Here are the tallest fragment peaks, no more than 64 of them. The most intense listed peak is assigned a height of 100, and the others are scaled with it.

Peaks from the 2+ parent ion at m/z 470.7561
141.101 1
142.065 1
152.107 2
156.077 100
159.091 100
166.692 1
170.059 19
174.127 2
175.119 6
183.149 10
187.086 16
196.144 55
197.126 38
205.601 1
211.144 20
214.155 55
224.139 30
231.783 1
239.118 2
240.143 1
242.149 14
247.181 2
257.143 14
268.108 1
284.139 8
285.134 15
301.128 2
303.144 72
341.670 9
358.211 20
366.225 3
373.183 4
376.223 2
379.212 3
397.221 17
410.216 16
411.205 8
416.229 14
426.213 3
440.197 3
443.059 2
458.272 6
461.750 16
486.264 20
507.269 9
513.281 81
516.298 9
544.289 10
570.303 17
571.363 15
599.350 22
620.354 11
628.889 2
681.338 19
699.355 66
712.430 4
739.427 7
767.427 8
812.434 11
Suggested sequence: QIWPLFH, probability 50% or QLWPLFH, probability 50%
Neutral mass: 939.498 Da
Annotated peaks, taking the likeliest candidate: y_1 at 156.08, imm W at 159.09, int PL-CO at 183.15, int PL at 211.14, a_2 at 214.16, b_2-H2O at 224.14, b_2 at 242.15, y_4++ at 257.14, int WP at 284.14, y_2-H2O at 285.13, y_2 at 303.14, int PLF at 358.21, int IWP at 397.22, b_3-H2O at 410.22, b_3-NH3 at 411.21, y_3 at 416.23, precursor-H2O++ at 461.75, b_4-H2O at 507.27, y_4 at 513.28, int WPLF at 544.29, b_5-H2O at 620.35, y_5 at 699.36, b_6-H2O at 767.43

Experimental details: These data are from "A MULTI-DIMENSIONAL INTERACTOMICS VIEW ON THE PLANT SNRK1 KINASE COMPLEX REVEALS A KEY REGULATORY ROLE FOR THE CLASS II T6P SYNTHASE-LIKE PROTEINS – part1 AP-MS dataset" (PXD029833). Origin (species): Arabidopsis thaliana. The study maps the protein interaction landscape of the plant SnRK1 kinase complex in Arabidopsis. This part holds affinity purification–mass spectrometry runs of GSrhino-tagged SnRK1 subunits and interactors, expressed in cell cultures or seedlings, with some experiments using DSP cross-linking or digitonin. GSrhino tag affinity purification on IgG magnetic beads from total protein extracts (some with DSP cross-linking or digitonin, or TAP), on-bead or in-solution Trypsin/Lys-C digestion, label-free LC-MS/MS on LTQ Orbitrap Velos or Q Exactive. Digestion protease: trypsin.